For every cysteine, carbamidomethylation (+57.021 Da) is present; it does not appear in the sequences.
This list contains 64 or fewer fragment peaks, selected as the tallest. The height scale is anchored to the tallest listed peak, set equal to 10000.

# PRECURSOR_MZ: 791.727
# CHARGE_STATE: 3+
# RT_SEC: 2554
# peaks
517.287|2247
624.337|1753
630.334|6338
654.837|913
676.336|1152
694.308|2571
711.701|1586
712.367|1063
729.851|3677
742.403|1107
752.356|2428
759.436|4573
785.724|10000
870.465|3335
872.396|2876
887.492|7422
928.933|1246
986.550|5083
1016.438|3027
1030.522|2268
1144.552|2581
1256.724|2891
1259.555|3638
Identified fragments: {"y7": 759.436, "y8": 887.492, "y9": 986.550, "y18+++": 711.701, "b8": 1016.438, "b10": 1259.555, "b11++": 694.308, "b14++": 872.396, "b15++": 928.933, "y7-NH3": 742.403, "y8-NH3": 870.465, "prec-H2O+++": 785.724}
Plausible peptides: {"(pyro)-QEFDEERVKDQVQEILEGAK": "probable"}
PTMs: cyclisation to pyroglutamate on the N-terminus | Elemental formula: C102H161N27O38 | Monoisotopic mass: 2372.1496 Da | Matched intensity: 63% | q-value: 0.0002 | Neutral mass: 2372.159 Da

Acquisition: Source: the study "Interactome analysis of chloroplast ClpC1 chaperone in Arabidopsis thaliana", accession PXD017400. Organism of origin: Arabidopsis thaliana. Experimental condition: material: rosette leaf, StrepTactin affinity eluate. Digested with trypsin. The instrument was Q Exactive.